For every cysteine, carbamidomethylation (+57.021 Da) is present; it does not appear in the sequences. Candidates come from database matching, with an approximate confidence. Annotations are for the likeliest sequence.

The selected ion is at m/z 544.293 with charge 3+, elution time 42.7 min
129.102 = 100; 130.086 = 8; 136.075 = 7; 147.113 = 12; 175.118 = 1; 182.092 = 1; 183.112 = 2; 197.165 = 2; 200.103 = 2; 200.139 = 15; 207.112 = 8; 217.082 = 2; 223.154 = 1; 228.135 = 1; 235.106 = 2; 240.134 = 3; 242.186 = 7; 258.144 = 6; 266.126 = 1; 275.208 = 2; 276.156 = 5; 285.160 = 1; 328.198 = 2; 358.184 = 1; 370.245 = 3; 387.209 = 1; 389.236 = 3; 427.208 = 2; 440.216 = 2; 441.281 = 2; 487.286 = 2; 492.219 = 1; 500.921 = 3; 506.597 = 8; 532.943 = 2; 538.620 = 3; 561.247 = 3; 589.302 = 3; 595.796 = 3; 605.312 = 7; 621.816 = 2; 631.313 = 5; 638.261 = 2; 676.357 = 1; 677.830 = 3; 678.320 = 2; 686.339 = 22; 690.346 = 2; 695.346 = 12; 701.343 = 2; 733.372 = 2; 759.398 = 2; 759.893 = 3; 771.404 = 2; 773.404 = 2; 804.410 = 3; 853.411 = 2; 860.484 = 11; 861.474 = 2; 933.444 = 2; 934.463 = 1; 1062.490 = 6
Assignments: 147.113 -> y1+; 276.156 -> y2+; 389.236 -> y3+; 605.312 -> y5+; 733.372 -> y6+; 804.410 -> y7+; 933.444 -> y8+; 1062.490 -> y9+; 595.796 -> y10++; 631.313 -> y11++; 695.346 -> y12++; 759.398 -> y13++; 506.597 -> y13+++; 242.186 -> b2+; 370.245 -> b3+; 441.281 -> b4+; 621.816 -> b11++; 129.102 -> y1-H2O+; 130.086 -> y1-NH3+; 258.144 -> y2-H2O+; 358.184 -> y6-H2O++; 686.339 -> y12-H2O++; 538.620 -> precursor-NH3+++; 328.198 -> internal KQA; 759.893 -> y13++ isotope
Peptide: LKQAKEEAQSEIEK
Match confidence: 99%
Lower-ranked matches: -
Modifications: none | Elemental formula: C69H119N19O26 | Monoisotopic mass: 1629.8574 Da | Matched intensity: 69% | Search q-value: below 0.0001

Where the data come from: The biological source of the sample is Trichoplax sp. H2. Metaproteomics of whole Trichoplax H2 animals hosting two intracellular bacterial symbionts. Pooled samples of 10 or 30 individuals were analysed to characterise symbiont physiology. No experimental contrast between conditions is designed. Conditions of this sample: material: whole animals. Cleaved with trypsin. The fragmentation method was HCD, and the measurements were made on Q Exactive.